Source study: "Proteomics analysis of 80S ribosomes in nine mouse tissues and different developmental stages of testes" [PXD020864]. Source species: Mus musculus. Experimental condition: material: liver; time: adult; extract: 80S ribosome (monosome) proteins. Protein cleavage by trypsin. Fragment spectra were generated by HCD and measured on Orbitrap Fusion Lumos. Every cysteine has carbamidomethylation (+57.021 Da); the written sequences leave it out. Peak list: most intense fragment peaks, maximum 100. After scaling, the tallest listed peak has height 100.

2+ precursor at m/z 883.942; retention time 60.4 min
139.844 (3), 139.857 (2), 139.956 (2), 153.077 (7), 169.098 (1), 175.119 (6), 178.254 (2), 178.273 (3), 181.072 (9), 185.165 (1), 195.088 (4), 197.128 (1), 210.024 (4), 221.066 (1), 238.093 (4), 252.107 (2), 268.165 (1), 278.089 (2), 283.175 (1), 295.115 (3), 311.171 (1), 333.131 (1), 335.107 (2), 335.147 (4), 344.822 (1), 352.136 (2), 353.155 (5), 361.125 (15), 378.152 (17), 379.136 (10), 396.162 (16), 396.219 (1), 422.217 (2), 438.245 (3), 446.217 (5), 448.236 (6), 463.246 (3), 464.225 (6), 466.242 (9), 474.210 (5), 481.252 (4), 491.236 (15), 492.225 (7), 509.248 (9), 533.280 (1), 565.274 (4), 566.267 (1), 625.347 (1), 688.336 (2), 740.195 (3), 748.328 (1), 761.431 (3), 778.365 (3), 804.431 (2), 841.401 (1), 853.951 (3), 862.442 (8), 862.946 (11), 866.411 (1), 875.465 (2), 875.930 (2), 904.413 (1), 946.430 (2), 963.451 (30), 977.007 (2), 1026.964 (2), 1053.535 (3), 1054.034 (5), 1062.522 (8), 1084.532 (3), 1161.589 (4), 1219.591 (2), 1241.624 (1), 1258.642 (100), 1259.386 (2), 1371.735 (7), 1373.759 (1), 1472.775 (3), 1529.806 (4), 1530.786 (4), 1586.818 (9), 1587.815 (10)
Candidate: [+43.0058]-HGGTIPVVPTAEFQDR
Confidence in the match: highly likely
Mods: carbamylation on the N-terminus | Molecular formula: C77H119N23O25 | Calculated mass: 1765.8747 Da | Backbone bonds with an ion: 10 of 15 | Protein's organism: Mus musculus | Precursor neutral mass: 1765.869 Da
Interpreted peaks:
y1: 175.119
y4: 565.274
y8: 963.451
y9: 1062.522
y10: 1161.589
y11: 1258.642
y12: 1371.735
y13: 1472.775
y14: 1529.806
y15: 1586.818
b1: 181.072
b2: 238.093
b3: 295.115
b4: 396.162
b5: 509.248
b8: 804.431
y6-NH3: 748.328
y8-NH3: 946.430
y11-NH3: 1241.624
b4-H2O: 378.152
b5-H2O: 491.236
a1: 153.077
a5: 481.252
PV internal: 197.128
y15 13C: 1587.815